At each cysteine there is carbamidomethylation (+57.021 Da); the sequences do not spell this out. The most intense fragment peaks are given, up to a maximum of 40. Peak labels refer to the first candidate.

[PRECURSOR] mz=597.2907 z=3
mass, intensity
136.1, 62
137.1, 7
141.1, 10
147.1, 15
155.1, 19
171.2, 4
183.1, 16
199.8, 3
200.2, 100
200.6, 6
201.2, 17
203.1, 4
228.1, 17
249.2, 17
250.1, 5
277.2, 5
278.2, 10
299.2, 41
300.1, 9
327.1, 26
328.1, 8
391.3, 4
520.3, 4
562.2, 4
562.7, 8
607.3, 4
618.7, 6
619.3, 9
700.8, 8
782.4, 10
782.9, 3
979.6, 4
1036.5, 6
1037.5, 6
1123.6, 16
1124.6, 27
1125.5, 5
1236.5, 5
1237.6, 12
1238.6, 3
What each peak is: 147.1 y1+ +K, 278.2 y2+ +M, 607.3 y5+ +ESL, 979.6 y8+ +EDK, 1036.5 y9+ +G, 1123.6 y10+ +S, 562.7 y10++, 1236.5 y11+ +I, 619.3 y11++, 228.1 b2+ +NI, 200.2 a2+, 136.1 Y immonium
Possible peptides:
  NIYYISGEDKESLMK 99%
Mods: none; Molecular formula: C79H124N18O27S; Theoretical neutral mass: 1788.8604 Da; Precursor mass error: -5.7 ppm; Intensity explained: 47%; Bonds covered: 8 of 14; Taxon: Prymnesium parvum; Precursor neutral mass: 1788.850 Da

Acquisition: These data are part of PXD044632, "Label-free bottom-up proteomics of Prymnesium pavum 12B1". The biological material was derived from Prymnesium parvum. The sample: strain: 12B1; material: lyophilized cell pellet; extract: tryptic peptides (urea/SDS lysate). Cleaved with trypsin. MS/MS on Orbitrap Fusion, fragmentation by HCD. Fragments were measured at unit resolution, so match them within 0.5 m/z.